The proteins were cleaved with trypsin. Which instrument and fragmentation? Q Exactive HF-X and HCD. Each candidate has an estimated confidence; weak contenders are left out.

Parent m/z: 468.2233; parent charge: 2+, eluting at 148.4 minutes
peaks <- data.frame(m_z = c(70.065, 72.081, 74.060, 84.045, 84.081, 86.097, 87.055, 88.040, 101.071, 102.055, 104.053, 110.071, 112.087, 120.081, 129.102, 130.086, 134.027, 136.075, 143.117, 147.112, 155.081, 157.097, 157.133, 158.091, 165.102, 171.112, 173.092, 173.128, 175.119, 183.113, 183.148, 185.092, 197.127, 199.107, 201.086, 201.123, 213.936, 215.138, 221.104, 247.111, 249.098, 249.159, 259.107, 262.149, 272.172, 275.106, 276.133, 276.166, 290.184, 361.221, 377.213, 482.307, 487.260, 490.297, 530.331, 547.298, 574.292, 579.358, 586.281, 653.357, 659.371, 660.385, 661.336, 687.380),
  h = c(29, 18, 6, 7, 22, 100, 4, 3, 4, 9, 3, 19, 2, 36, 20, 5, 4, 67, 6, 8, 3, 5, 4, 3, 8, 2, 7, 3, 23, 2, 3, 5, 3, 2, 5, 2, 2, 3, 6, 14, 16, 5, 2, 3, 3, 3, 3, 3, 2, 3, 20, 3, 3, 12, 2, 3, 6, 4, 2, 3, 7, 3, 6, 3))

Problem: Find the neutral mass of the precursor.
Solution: 934.432 Da, calculated as (m/z − 1.00728) × 2.

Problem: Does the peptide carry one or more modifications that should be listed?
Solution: Yes. Modification list: carboxymethylation on C2.

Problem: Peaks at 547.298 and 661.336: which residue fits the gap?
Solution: The spacing of 114.038 matches asparagine (N), whose residue mass is 114.043.

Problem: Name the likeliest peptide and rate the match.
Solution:
- LC(cm)NWVSR (prob. 0.98)

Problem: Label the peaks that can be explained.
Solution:
y1	175.119
y2	262.149
y3	361.221
y4	547.298
y5	661.336
b2	275.106
y1-NH3	158.091
a2	247.111
immonium V	72.081
immonium L/I	86.097
immonium N	87.055
immonium R-NH3	112.087

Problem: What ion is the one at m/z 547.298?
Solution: mz=547.298; ion=y4; description=the last 4 residues (WVSR), charge 1+

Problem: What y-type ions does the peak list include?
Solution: y1, y2, y3, y4 and y5.